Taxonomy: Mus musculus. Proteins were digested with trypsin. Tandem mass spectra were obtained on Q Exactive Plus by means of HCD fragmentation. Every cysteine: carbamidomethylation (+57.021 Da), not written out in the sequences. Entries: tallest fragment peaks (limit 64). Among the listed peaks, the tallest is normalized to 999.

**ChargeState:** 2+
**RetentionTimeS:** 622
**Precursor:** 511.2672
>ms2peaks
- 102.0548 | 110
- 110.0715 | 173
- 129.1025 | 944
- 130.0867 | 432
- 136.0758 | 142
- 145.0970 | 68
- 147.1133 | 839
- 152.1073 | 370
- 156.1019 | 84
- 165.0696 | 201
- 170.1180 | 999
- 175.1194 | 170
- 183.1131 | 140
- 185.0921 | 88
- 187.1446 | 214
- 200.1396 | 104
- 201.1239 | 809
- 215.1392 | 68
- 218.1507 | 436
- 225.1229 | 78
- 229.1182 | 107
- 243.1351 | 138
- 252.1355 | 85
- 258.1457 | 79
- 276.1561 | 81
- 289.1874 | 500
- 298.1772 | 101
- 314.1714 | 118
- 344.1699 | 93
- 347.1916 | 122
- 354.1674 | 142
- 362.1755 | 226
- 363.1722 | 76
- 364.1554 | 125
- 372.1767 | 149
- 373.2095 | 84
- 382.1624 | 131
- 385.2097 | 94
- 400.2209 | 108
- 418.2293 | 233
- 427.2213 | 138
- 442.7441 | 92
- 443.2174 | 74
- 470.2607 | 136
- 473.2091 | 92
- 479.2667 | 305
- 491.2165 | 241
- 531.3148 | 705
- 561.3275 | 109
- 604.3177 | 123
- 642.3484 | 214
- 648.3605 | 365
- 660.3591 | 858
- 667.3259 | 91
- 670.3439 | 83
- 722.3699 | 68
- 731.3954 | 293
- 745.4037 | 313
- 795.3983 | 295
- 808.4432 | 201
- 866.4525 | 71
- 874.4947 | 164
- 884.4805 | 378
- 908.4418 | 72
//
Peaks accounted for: Imm-E (102.0548) | y1-H2O (129.1025) | y1-NH3 (130.0867) | y1 (147.1133) | y2-H2O (200.1396) | y2-NH3 (201.1239) | int EL-CO (215.1392) | y2 (218.1507) | int EL-H2O (225.1229) | int EL (243.1351) | y3 (289.1874) | b2-CH4SO (298.1772) | int LEA (314.1714) | int ELE-H2O (354.1674) | b2 (362.1755) | int ELE (372.1767) | int LEAA (385.2097) | y4-H2O (400.2209) | y4 (418.2293) | b3-CH4SO (427.2213) | int ELEA (443.2174) | b3-H2O (473.2091) | precursor-CH4SO^2+ (479.2667) | b3 (491.2165) | y5 (531.3148) | y6-H2O (642.3484) | y6 (660.3591) | y7 (874.4947)
ID: M[Oxidation]K[hydroxyisobutyryl]ELEAAK - 0.90
Mods: oxidation on M1 and hydroxyisobutyrylation on K2; Molecular formula: C43H76N10O16S; Calculated mass: 1020.5161 Da; Error: +3.6 ppm; Intensity explained: 57%; Cleavages seen: 7 of 7; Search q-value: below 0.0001; From protein: Protein kinase C and casein kinase substrate in neurons protein 1 (Pacsin1, Q61644); Residues: 147-154; Species: Mus musculus; Residues whose order the peaks leave open: none